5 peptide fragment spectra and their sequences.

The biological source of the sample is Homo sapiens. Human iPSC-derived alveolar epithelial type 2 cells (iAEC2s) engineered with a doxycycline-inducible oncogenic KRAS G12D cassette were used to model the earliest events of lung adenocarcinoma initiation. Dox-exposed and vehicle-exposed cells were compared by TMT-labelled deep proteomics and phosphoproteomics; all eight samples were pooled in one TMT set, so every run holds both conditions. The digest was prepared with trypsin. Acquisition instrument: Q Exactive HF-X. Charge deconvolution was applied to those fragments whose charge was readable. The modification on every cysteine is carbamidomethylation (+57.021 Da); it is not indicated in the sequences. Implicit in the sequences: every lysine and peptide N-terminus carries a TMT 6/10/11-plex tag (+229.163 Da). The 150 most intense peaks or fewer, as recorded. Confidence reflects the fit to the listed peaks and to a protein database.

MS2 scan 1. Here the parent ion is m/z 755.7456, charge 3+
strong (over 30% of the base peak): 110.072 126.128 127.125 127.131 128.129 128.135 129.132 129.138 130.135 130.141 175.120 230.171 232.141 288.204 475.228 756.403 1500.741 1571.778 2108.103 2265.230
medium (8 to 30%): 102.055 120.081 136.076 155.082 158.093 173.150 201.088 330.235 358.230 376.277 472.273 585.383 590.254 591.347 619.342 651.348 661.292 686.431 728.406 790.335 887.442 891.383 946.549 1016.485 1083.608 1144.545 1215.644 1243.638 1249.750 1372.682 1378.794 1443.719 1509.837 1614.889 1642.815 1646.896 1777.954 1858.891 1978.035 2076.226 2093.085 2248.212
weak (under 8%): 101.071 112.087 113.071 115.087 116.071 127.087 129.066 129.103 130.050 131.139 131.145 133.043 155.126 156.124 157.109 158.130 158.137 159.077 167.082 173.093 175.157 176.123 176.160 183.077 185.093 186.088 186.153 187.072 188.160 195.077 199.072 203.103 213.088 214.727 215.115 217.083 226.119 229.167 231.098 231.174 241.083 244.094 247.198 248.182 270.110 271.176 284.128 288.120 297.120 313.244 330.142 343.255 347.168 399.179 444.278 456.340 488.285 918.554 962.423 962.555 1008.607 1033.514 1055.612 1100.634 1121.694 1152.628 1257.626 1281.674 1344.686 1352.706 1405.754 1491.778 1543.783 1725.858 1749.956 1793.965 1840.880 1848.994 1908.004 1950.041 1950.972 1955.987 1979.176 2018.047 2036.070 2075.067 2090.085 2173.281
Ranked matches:
* QNFHMEQLKYAELR - 99%
Bond coverage: 13 of 13; Residues whose order the peaks leave open: none
Explained peaks:
ion	m/z
y1	175.120
y2	288.204
y4	488.285
y5	651.348
y6	1008.607
y7	1121.694
y8	1249.750
y9	1378.794
y10	1509.837
y11	1646.896
y12	1793.965
y13	1908.004
b1	358.230
b2	472.273
b3	619.342
b5	887.442
b6	1016.485
b7	1144.545
b8	1257.626
b9	1614.889
b10	1777.954
b11	1848.994
b12	1978.035
y1-H2O	157.109
y1-NH3	158.093
y2-NH3	271.176
a1	330.235
a2	444.278
a3	591.347
a10	1749.956
a12	1950.041
p	2265.230
NFH internal	399.179
imm(Q)	101.071
imm(E)	102.055
imm(H)	110.072
imm(R-NH3)	112.087
imm(F)	120.081
imm(Y)	136.076
tag ion	230.171
reporter	126.128
reporter	127.125
reporter	127.131
reporter	128.129
reporter	128.135
reporter	129.132
reporter	129.138
reporter	130.135
reporter	130.141
reporter	131.139
reporter	131.145
y1 isotope	176.123
tag ion isotope	231.174

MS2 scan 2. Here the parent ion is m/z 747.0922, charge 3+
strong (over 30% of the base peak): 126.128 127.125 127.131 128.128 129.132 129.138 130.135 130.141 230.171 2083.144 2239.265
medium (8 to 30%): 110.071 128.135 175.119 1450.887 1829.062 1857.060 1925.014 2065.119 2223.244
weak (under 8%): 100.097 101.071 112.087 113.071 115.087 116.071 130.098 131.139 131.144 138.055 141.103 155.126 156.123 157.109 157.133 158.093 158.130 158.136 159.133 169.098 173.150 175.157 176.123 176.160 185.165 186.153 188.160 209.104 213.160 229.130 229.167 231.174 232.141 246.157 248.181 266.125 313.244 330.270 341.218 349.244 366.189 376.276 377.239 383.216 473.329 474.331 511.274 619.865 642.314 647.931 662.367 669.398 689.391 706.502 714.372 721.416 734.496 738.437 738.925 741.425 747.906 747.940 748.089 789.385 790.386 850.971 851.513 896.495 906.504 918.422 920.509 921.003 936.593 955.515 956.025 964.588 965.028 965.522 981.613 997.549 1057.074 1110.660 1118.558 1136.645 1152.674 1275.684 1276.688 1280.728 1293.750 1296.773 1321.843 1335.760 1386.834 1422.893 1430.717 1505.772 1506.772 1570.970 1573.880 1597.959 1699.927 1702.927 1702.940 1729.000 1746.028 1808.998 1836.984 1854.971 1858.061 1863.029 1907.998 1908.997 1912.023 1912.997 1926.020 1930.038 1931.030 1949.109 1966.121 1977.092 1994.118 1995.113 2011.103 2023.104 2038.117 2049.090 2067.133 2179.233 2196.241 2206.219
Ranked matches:
* FKTEKEFMQHAR - 99%
Bond coverage: 10 of 11; Residues whose order the peaks leave open: T3-E4
Explained peaks:
ion	m/z
y1	175.119
y2	246.157
y3	383.216
y4	511.274
y5	642.314
y6	789.385
y7	918.422
y8	1275.684
y10	1505.772
y11	1863.029
b1	377.239
b2	734.496
b4	964.588
b5	1321.843
b6	1450.887
b7	1597.959
b8	1729.000
b9	1857.060
b10	1994.118
y1-H2O	157.109
y1-NH3	158.093
y2-NH3	229.130
y3-NH3	366.189
b10-NH3	1977.092
a1	349.244
a2	706.502
a4	936.593
a6	1422.893
a9	1829.062
a10	1966.121
p-NH3+++	741.425
p	2239.265
imm(Q)	101.071
imm(H)	110.071
imm(R-NH3)	112.087
tag ion	230.171
reporter	126.128
reporter	127.125
reporter	127.131
reporter	128.128
reporter	128.135
reporter	129.132
reporter	129.138
reporter	130.135
reporter	130.141
reporter	131.139
reporter	131.144
y1 isotope	176.123
tag ion isotope	231.174
y10 isotope	1506.772
b9 isotope	1858.061
b10 isotope	1995.113

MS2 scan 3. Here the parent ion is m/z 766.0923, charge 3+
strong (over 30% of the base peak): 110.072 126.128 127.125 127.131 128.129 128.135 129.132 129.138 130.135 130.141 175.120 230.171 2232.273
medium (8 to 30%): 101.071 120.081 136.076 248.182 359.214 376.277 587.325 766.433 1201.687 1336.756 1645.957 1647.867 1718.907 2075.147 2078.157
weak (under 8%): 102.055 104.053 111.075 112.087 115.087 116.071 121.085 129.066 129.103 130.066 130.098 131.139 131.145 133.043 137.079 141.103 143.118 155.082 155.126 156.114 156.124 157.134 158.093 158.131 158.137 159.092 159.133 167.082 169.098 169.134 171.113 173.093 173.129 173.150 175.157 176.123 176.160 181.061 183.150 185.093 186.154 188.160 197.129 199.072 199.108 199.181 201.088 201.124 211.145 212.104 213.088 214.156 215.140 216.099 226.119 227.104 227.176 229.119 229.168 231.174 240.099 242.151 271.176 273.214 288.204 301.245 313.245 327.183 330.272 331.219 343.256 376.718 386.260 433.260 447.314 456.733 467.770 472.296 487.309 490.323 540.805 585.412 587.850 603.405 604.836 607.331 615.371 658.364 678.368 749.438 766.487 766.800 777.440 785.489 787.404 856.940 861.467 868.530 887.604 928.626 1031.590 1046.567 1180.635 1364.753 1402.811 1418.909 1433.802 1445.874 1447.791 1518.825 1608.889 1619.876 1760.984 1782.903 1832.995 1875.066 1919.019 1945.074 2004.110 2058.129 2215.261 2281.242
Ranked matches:
* EIDAEGKYM[Oxidation]AEALLLR - 99%
Bond coverage: 12 of 15; Residues whose order the peaks leave open: G6-K7, A10-E11
Explained peaks:
ion	m/z
y1	175.120
y2	288.204
y5	585.412
y7	785.489
b1	359.214
b2	472.296
b3	587.325
b4	658.364
b5	787.404
b7	1201.687
b8	1364.753
b12	1782.903
y1-NH3	158.093
y2-NH3	271.176
y8-CH4SO	868.530
y9-CH4SO	1031.590
y11-CH4SO	1445.874
y13-CH4SO	1645.957
y14-CH4SO	1760.984
b9-CH4SO	1447.791
b10-CH4SO	1518.825
b11-CH4SO	1647.867
b12-CH4SO	1718.907
b14-CH4SO	1945.074
a1	331.219
a8	1336.756
imm(E)	102.055
imm(M)	104.053
imm(R-NH3)	112.087
imm(Y)	136.076
tag ion	230.171
reporter	126.128
reporter	127.125
reporter	127.131
reporter	128.129
reporter	128.135
reporter	129.132
reporter	129.138
reporter	130.135
reporter	130.141
reporter	131.139
reporter	131.145
imm(Y) isotope	137.079
y1 isotope	176.123
tag ion isotope	231.174

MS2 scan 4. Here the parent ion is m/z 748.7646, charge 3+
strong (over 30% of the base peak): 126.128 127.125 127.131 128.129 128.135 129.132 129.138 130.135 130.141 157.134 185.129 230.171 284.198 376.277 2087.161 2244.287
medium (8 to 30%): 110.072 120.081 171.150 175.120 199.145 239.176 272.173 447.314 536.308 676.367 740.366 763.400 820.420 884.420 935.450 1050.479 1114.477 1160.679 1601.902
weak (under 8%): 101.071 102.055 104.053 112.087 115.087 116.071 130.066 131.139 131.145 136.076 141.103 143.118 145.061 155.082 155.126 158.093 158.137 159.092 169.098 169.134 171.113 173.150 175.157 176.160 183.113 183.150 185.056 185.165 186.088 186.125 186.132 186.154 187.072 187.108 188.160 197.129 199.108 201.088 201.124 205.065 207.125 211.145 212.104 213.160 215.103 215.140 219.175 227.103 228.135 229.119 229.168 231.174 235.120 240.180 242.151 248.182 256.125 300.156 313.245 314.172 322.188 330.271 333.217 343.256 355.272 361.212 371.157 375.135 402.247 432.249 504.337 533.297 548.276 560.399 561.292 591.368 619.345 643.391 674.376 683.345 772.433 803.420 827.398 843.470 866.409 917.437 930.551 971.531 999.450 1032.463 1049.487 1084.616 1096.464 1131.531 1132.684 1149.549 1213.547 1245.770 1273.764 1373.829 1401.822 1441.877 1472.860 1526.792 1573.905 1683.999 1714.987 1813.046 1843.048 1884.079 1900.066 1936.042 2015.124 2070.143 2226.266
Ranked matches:
* MAELEKLQAELQGAVR - 90%
Bond coverage: 14 of 15; Residues whose order the peaks leave open: A14-V15
Explained peaks:
ion	m/z
y1	175.120
y4	402.247
y6	643.391
y7	772.433
y8	843.470
y9	971.531
y10	1084.616
y11	1441.877
y13	1683.999
y14	1813.046
y15	1884.079
b1	361.212
b2	432.249
b3	561.292
b4	674.376
b5	803.420
b6	1160.679
b7	1273.764
b8	1401.822
b9	1472.860
b10	1601.902
b11	1714.987
b12	1843.048
b13	1900.066
y1-NH3	158.093
a1	333.217
a3	533.297
a6	1132.684
a7	1245.770
a8	1373.829
a10	1573.905
p	2244.287
imm(Q)	101.071
imm(E)	102.055
imm(M)	104.053
imm(R-NH3)	112.087
tag ion	230.171
reporter	126.128
reporter	127.125
reporter	127.131
reporter	128.129
reporter	128.135
reporter	129.132
reporter	129.138
reporter	130.135
reporter	130.141
reporter	131.139
reporter	131.145
tag ion isotope	231.174

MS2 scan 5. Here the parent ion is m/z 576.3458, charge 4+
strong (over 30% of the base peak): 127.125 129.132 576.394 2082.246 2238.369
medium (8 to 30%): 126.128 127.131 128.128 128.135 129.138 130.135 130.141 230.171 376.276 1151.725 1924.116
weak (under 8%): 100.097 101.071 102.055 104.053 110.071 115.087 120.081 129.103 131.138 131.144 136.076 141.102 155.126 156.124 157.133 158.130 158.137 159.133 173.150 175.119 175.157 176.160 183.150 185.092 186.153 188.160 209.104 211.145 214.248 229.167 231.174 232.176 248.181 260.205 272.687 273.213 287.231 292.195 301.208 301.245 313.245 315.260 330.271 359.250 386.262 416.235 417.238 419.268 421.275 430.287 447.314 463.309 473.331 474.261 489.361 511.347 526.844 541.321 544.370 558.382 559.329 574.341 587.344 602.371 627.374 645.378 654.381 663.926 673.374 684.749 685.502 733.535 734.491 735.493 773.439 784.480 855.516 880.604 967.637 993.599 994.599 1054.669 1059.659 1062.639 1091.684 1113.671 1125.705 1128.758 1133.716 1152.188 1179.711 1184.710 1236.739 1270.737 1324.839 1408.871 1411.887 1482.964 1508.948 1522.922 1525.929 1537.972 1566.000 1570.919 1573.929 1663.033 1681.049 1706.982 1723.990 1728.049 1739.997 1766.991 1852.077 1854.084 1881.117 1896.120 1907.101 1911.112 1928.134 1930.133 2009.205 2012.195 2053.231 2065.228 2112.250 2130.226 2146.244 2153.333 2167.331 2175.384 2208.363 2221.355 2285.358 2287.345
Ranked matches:
* LSENM[Oxidation]KASSFKK - 90%
Bond coverage: 10 of 11; Residues whose order the peaks leave open: L1-S2
Explained peaks:
ion	m/z
y1	376.276
y2	733.535
y3	880.604
y4	967.637
y5	1054.669
y6	1125.705
y7	1482.964
b2	430.287
b3	559.329
b4	673.374
y1-NH3	359.250
y8-CH4SO	1566.000
y11-CH4SO	1896.120
b3-H2O	541.321
b6-CH4SO	1113.671
b7-CH4SO	1184.710
a1	315.260
a4	645.378
imm(E)	102.055
imm(M)	104.053
imm(F)	120.081
tag ion	230.171
reporter	126.128
reporter	127.125
reporter	127.131
reporter	128.128
reporter	128.135
reporter	129.132
reporter	129.138
reporter	130.135
reporter	130.141
reporter	131.138
reporter	131.144
tag ion isotope	231.174
tag ion 2nd isotope	232.176